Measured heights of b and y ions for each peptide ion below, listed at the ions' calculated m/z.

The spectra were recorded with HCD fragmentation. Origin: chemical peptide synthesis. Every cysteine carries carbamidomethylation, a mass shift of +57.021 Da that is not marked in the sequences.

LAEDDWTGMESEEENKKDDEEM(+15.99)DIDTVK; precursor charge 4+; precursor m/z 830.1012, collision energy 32
147.113 300 y1
185.128 999 b2
246.181 100 y2
314.171 100 b3
347.229 300 y3
429.198 100 b4
462.256 200 y4
544.225 100 b5
575.340 250 y5
690.367 50 y6
727.322 100 y12 2+
766.997 50 y19 3+
791.369 50 y13 2+
829.684 250 y21 3+
837.402 100 y7
848.391 150 y14 2+
863.367 350 y22 3+
912.912 150 y15 2+
925.393 200 y23 3+
963.736 50 y24 3+
966.445 50 y8
977.433 150 y16 2+
1002.078 150 y25 3+
1041.955 100 y17 2+
1045.092 150 y26 3+
1068.771 150 y27 3+
1085.471 400 y18 2+
1095.487 100 y9
1149.992 300 y19 2+
1215.512 100 y20 2+
1235.489 150 b11
1244.023 599 y21 2+
1294.547 450 y22 2+
1325.541 100 y11
1453.636 50 y12

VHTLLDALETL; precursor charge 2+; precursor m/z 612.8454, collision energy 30
132.102 390 y1
233.150 999 y2
237.135 260 b2
338.182 110 b3
340.192 10 b6 2+
362.192 70 y3
375.711 110 b7 2+
432.253 50 b8 2+
451.266 80 b4
496.774 40 b9 2+
547.298 30 b10 2+
564.350 140 b5
679.377 200 b6
750.414 699 b7
863.499 440 b8
992.541 360 b9
1093.589 30 b10

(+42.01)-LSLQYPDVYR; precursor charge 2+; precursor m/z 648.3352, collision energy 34
175.119 110 y1
243.134 360 b2
325.169 100 y5 2+
356.218 190 b3
406.701 20 y6 2+
437.251 310 y3
484.277 30 b4
552.278 70 y4
647.340 30 b5
649.330 999 y5
812.394 889 y6
940.452 539 y7
1053.536 70 y8
1140.568 50 y9